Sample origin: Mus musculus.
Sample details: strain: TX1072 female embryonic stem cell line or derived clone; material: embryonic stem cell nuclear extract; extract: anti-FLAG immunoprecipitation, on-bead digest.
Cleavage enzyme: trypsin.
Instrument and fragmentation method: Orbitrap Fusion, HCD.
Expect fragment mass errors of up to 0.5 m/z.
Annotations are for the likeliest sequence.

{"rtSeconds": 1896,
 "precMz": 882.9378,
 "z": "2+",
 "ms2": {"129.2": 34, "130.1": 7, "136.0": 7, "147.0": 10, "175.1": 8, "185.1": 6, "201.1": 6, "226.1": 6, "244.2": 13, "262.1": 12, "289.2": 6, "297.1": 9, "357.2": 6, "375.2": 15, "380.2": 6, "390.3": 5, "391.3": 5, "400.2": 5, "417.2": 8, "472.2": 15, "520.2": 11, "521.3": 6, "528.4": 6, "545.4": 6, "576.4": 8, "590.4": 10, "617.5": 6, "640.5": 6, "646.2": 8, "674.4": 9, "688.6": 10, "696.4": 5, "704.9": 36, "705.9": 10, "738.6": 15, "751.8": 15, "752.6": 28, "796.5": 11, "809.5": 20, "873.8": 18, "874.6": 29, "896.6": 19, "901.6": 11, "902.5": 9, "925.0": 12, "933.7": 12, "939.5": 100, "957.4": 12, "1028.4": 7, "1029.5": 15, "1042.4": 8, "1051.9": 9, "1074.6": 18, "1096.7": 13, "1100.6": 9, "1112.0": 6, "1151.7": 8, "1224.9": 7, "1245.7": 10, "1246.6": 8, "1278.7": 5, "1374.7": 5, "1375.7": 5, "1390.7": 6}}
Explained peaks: y1 +K (147.0), y2 +D (262.1), y3 +L (375.2), y7 (901.6), y8 +K (1029.5), y10 +SE (1245.7), y11 +E (1374.7), y13++ +DK (809.5), b3 +FDK (391.3), b4 +E (520.2), b11 (1390.7), y1-H2O (129.2), y2-H2O (244.2), y3-H2O (357.2), b5-NH3 (590.4), prec-H2O++ (873.8), Imm-Y (136.0), y10 iso1 (1246.6), y11 iso1 (1375.7)
Peptide matches:
  FDKESEKYYSILDK, probability 0.99
Molecular formula: C81H121N17O27; Theoretical neutral mass: 1763.8618 Da; Error: -0.4 ppm; Share of listed intensity explained: 29%; Backbone bonds with an ion: 8 of 13; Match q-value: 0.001; Protein: Rho GTPase activating protein 42 (Arhgap42, A0A1L1SSL0); Residues: 134-147; Protein's organism: Mus musculus; Observed mass: 1763.861 Da